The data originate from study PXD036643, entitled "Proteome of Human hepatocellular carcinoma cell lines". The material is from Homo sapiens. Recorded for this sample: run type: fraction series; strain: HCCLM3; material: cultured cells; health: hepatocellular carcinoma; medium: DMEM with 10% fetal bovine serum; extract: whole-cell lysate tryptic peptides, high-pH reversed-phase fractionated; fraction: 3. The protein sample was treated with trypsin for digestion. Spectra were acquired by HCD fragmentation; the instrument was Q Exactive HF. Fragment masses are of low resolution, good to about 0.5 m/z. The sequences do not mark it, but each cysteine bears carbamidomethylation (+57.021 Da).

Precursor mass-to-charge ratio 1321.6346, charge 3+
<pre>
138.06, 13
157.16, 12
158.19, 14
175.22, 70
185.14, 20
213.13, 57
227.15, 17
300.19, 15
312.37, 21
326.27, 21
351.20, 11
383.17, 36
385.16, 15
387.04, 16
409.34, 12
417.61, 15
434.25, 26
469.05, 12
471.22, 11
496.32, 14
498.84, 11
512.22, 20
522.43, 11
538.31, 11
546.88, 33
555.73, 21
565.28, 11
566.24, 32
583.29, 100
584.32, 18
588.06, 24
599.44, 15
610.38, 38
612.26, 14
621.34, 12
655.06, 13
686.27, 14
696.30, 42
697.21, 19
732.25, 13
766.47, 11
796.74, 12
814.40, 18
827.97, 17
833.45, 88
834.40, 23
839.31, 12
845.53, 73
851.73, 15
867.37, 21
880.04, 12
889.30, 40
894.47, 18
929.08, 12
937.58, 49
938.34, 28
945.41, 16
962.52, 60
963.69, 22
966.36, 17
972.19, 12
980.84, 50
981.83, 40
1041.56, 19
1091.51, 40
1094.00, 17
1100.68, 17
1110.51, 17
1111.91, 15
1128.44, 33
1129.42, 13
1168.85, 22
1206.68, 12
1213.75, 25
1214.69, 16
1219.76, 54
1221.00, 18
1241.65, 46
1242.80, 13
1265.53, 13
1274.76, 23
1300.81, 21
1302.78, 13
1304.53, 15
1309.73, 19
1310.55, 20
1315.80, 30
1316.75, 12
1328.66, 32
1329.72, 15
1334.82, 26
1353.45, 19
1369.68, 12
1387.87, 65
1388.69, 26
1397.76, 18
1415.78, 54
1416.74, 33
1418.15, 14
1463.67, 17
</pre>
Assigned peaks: y(1) (175.22), b(3) (351.20), y(3) (383.17), b(8)++ (434.25), y(4) (496.32), a(5) (538.31), y(5)-H2O or b(11)++ (565.28), b(5) (566.24), y(5) (583.29), y(5) 13C (584.32), y(10)++ (610.38), b(12)++ (621.34), y(6) (696.30), y(6) 13C (697.21), b(7) (766.47), b(16)++ (814.40), y(7) (833.45), y(7) 13C (834.40), y(14)++ (845.53), b(8) (867.37), y(16)++ (937.58), y(8) (962.52), y(8) 13C (963.69), b(10) (1041.56), y(9) (1091.51), b(21)++ (1094.00), b(11)-H2O (1110.51), y(19)++ (1111.91), b(11) or b(22)-H2O++ (1128.44), y(20)++ (1168.85), y(10) (1219.76), b(12) (1241.65), b(12) 13C (1242.80), y(22)++ (1274.76), precursor-H2O+++ (1315.80), b(13) (1328.66), b(13) 13C (1329.72), b(14) (1415.78), b(14) 13C (1416.74), y(25)++ (1418.15), y(12) (1463.67)
Peptide candidates:
#1 RPPSQSLTSSSLSSPDIFDSPSPEEDKEEHISLAHR - very high
Modified residues: none | Formula: C168H264N48O63 | Bonds covered: 24 of 35 | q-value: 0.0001 | Source protein: SH3 domain-containing kinase-binding protein 1 (SH3KBP1, Q96B97) | Location: 490-525 | Species: Homo sapiens | Observed mass: 3961.882 Da | Order taken from the database: R1-P3, S4-Q5, S6-L7, P15-D16, F18-S20, P23-E24, E25-D26, A34-H35